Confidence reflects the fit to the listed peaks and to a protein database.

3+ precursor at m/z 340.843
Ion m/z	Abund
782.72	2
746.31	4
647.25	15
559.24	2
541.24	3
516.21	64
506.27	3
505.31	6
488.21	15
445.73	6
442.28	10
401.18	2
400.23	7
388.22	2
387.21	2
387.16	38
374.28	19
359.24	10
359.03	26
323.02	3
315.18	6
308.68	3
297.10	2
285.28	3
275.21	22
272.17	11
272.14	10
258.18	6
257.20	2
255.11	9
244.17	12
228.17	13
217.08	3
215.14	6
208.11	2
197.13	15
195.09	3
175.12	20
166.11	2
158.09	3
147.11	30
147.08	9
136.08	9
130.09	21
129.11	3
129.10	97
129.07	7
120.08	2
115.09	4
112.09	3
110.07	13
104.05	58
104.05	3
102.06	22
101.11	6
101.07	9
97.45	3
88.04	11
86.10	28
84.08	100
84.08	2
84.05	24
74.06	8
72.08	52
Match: DRDEMVKK, 99%
Modified residues: none; Elemental formula: C41H73N13O15S; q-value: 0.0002; Source protein: Plasma membrane calcium-transporting ATPase 2 (Atp2b2, Q9R0K7); Residues: 607-614; Protein's organism: Mus musculus
Peak assignments: 147.11 is y1 +K, 74.06 is y1 2+, 275.21 is y2 +K, 374.28 is y3 +V, 505.31 is y4 +M, 272.14 is b2 +DR, 387.16 is b3 +D, 516.21 is b4 +E, 647.25 is b5 +M, 746.31 is b6 +V, 129.10 is y1-H2O, 130.09 is y1-NH3, 257.20 is y2-H2O, 258.18 is y2-NH3, 308.68 is y5-H2O 2+, 255.11 is b2-NH3, 88.04 is a1, 488.21 is a4, 228.17 is VK internal, 401.18 is RDE internal, 72.08 is immonium V, 84.05 is immonium E-H2O, 84.08 is immonium K-NH3, 101.11 is immonium K, 102.06 is immonium E, 104.05 is immonium M, 112.09 is immonium R-NH3, 129.11 is immonium R

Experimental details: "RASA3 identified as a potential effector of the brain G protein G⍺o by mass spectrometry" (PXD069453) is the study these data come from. The biological material was derived from Mus musculus. Sample conditions: material: whole brain lysate immunoprecipitate; treatment: control IgG IP; extract: gel plug in-gel tryptic digest. enzyme=trypsin. Recorded with HCD fragmentation (instrument: Q Exactive Plus).